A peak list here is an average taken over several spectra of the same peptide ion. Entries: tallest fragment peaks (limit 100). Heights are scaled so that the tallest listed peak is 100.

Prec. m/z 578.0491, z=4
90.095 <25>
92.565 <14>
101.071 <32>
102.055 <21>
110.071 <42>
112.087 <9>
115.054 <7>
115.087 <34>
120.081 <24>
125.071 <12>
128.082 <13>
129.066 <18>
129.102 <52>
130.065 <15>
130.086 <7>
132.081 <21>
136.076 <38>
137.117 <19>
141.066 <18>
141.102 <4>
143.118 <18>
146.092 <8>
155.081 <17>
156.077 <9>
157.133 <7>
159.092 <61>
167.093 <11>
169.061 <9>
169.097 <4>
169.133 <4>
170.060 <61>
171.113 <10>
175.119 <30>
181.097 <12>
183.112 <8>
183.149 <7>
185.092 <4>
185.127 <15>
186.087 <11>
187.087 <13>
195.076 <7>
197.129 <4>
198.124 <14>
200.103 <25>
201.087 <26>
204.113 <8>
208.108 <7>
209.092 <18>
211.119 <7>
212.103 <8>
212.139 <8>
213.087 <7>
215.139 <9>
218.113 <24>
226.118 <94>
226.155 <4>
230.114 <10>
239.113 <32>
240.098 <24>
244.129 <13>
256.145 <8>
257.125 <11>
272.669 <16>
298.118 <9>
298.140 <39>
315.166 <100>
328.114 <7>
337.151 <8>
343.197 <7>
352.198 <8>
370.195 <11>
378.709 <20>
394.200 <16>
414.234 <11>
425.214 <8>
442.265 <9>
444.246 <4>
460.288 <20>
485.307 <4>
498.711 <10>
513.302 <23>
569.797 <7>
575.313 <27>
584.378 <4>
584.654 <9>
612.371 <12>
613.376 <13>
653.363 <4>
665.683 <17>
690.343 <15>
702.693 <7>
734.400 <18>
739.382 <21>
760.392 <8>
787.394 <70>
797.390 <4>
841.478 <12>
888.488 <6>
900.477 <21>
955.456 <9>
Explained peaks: 175.119 y_1; 272.669 y_4^2; 378.709 y_6^2; 734.400 y_13^2; 584.654 y_15^3; 665.683 y_18^3; 739.382 y_6-NH3; 370.195 y_6-NH3^2; 955.456 y_8-NH3; 298.118 b_2-NH3; 101.071 imm. Q; 102.055 imm. E; 112.087 imm. R-NH3; 159.092 imm. W
Proposed sequence: WQGGEQRPATIISEPDRNVR - 90%
PTMs: none
Molecular formula: C98H157N33O32
Matched intensity: 16%
Protein: Multifunctional conjugation protein TraI (traI, P14565)

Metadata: Sampled organism(s): Escherichia coli. Frag. method: HCD.